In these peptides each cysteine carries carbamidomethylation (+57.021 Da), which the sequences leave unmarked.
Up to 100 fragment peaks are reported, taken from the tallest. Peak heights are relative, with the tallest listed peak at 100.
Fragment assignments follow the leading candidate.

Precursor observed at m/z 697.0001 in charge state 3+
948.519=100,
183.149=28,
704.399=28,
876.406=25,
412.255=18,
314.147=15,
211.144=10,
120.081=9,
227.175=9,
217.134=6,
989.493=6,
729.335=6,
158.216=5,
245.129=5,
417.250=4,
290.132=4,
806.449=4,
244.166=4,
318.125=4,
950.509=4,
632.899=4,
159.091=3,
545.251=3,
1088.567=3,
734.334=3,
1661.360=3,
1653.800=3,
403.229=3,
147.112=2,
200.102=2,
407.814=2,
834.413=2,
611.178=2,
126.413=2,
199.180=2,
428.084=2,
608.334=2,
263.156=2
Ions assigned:
mz,ion
147.112,y1 +K
244.166,y2 +P
412.255,y4 +PA
729.335,y7 +DSD
876.406,y8 +F
989.493,y9 +I
1088.567,y10 +V
318.125,b2 +MW
545.251,b4 +IN
290.132,a2
120.081,Imm-F
159.091,Imm-W
Candidate: MWINPCAQVIFDSDPAPK
Estimated probability: 99%
Monoisotopic mass: 2087.9809 Da | Precursor error: -1.1 ppm | Matched intensity: 26% | Protein's organism: Homo sapiens | Order taken from the database: M1-W2, I3-N4, P5-Q8, D12-D14, P15-A16

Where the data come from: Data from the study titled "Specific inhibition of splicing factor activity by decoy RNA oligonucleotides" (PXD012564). The biological material was derived from Homo sapiens. Sample conditions: strain: HEK293; material: nuclear extract; extract: biotinylated RNA oligonucleotide pull-down. Peptides were produced with trypsin as the protease. Acquired on Q Exactive. The peak lists were processed by MaxQuant, which moves fragments of known charge to their 1+ m/z.